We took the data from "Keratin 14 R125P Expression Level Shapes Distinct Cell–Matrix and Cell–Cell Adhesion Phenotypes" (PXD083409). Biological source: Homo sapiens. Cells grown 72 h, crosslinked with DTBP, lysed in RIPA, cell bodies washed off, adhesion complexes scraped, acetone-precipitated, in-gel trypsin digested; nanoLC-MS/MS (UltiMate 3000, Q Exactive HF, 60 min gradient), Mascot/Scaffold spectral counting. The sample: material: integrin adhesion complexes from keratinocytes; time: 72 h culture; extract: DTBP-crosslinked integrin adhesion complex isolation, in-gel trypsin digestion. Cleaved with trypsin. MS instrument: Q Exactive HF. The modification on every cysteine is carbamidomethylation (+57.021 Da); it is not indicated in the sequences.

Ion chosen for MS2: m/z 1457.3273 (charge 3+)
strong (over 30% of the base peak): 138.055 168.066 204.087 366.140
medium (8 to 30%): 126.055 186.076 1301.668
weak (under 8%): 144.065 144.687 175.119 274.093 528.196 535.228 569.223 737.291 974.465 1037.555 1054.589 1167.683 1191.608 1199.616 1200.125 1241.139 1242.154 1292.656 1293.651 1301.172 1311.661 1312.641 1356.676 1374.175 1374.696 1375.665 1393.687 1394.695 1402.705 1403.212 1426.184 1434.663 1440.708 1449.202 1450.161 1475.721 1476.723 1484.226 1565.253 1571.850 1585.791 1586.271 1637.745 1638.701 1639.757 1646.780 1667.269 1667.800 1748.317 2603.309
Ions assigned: y1 +R at 175.119, y4 +NMD at 535.228, y6 +SD at 737.291, y14 at 1585.791, b9 at 1054.589, b10 +L at 1167.683, y13-NH3 at 1440.708, b9-NH3 at 1037.555, HexNAc fragment at 138.055, HexNAc fragment at 144.065, HexNAc-2H2O at 168.066, HexNAc-H2O at 186.076, HexNAc at 204.087, HexHexNAc at 366.140, Hex2HexNAc at 528.196, Y0²⁺ at 1199.616, Y1²⁺ at 1301.172, Y1+Fuc²⁺ at 1374.175, Y2²⁺ at 1402.705, Y2+Fuc²⁺ at 1475.721, Y0²⁺ isotope at 1200.125, Y1²⁺ isotope at 1301.668
Candidate: KIESINQQLLPLGN(+1971.72)ISDNMDR (prob. 90%)
Modified residues: an N-glycan of composition HexNAc5Hex5Fuc1 on N14
Elemental formula: C177H297N35O89S
Monoisotopic mass: 4368.9511 Da
Explained intensity: 83%
Bonds covered: 6 of 20
Taxon: Homo sapiens
Precursor neutral mass: 4368.960 Da